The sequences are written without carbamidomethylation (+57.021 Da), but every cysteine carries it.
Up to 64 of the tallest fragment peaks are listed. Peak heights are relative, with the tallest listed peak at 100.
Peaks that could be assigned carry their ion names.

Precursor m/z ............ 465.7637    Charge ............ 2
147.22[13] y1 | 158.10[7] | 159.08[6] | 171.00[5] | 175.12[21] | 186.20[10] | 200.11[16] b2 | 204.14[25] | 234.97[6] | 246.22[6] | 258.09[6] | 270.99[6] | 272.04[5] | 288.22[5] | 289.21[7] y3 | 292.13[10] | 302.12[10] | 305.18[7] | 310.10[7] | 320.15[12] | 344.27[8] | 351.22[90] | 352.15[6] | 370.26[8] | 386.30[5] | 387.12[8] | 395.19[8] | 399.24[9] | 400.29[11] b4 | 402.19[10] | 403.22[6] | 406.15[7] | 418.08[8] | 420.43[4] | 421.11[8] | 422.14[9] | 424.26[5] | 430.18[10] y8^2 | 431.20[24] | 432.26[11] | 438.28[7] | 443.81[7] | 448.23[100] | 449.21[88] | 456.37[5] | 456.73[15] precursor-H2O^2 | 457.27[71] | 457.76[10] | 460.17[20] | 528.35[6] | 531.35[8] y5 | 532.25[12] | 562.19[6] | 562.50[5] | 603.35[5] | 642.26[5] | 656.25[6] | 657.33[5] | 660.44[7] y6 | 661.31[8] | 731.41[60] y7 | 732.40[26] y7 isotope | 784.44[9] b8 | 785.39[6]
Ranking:
1) AKAELEAAK (0.95)
Theoretical neutral mass: 929.5182 Da; Intensity explained: 19%; Bond coverage: 6 of 8; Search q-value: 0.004; Residues whose order the peaks leave open: L5-E6

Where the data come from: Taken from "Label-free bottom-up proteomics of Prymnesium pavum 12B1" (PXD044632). The sample was taken from Prymnesium parvum. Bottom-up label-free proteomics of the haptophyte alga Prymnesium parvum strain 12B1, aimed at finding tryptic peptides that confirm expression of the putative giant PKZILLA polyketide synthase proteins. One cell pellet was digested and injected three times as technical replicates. Experimental condition: strain: 12B1; material: lyophilized cell pellet; extract: tryptic peptides (urea/SDS lysate). Digestion protease: trypsin. Note that the data were acquired on Orbitrap Fusion with CID fragmentation. Low-resolution MS/MS; allow 0.5 m/z on fragment masses.